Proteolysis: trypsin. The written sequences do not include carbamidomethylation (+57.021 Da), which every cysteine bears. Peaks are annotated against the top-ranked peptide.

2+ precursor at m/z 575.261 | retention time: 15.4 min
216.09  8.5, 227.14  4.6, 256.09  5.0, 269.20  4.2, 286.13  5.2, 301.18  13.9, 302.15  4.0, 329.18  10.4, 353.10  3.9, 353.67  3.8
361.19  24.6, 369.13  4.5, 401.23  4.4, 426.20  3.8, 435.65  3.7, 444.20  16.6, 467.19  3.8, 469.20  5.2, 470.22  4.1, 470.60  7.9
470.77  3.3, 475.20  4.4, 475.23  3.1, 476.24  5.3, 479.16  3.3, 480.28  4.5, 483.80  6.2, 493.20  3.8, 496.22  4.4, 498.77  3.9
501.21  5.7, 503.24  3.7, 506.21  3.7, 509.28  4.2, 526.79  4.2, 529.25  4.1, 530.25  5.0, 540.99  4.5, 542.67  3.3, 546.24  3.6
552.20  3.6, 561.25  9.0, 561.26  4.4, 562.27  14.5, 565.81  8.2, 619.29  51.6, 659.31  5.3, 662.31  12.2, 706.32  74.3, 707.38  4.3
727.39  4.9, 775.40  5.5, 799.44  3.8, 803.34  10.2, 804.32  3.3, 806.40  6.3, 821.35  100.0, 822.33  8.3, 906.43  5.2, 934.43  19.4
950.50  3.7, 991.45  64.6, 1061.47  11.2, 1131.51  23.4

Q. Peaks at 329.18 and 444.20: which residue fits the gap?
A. Gap of 115.02 observed, consistent with residue mass 115.03 for aspartate (D).

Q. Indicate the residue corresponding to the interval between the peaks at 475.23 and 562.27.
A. gap=87.04; residue=serine (S); residue mass=87.03

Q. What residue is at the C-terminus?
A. Arginine, symbol R.

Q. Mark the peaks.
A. y2 361.19; y3 475.23; y4 562.27; y5 619.29; y6 706.32; y6²⁺ 353.67; y7 821.35; y8 934.43; y9 991.45; b3 216.09; b4 329.18; b5 444.20; y7-H2O 803.34; y7-NH3 804.32; b5-H2O 426.20; a4 301.18

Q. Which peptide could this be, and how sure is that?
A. SAGLDSGSNWR
Reliability: 0.99

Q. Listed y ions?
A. y2, y3, y4, y5, y6, y7, y8 and y9.